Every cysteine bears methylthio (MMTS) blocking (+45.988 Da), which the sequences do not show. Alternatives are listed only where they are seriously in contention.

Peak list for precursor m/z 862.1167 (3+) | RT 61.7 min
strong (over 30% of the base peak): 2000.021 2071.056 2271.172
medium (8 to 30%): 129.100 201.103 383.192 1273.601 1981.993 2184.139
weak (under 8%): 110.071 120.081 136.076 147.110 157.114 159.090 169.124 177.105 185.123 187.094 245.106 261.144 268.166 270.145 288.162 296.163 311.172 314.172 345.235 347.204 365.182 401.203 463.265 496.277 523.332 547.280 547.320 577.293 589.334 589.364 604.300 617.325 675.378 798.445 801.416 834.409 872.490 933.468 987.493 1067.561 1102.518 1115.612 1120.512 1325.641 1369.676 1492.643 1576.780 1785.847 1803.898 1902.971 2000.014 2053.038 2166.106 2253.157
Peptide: [Acetyl]-ASLSLAPVNIFRPGADEEKAETAR
Assignment confidence: almost certain
Elemental formula: C112H182N32O38
Mass error: -0.4 ppm
Cleavages seen: 12 of 23
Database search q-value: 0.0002
Observed mass: 2583.328 Da
Order taken from the database: A1-L3, N9-I10, F11-R12, P13-D16, A20-E21, T22-R24
Fragment ions: imm(F) 120.081; int APV 268.166; b3-H2O+ 296.163; int PVN 311.172; b3+ 314.172; y3+ 347.204; b4-H2O+ 383.192; b4+ 401.203; b5-H2O+ 496.277; y5+ 547.280; y6+ 675.378; y8+ 933.468; y12+ 1273.601; y14+ 1576.780; y16+ 1803.898; y17+ 1902.971; y18-H2O+ 1981.993; y18+ 2000.021; y19-H2O+ 2053.038; y19+ 2071.056; y20+ 2184.139; y21-H2O+ 2253.157; y21+ 2271.172

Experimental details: Taxonomy: Acipenser baerii. The sample: material: seminal plasma; treatment: LH-RH injection. Proteolytic enzyme: trypsin. The instrument was Orbitrap Exploris 480.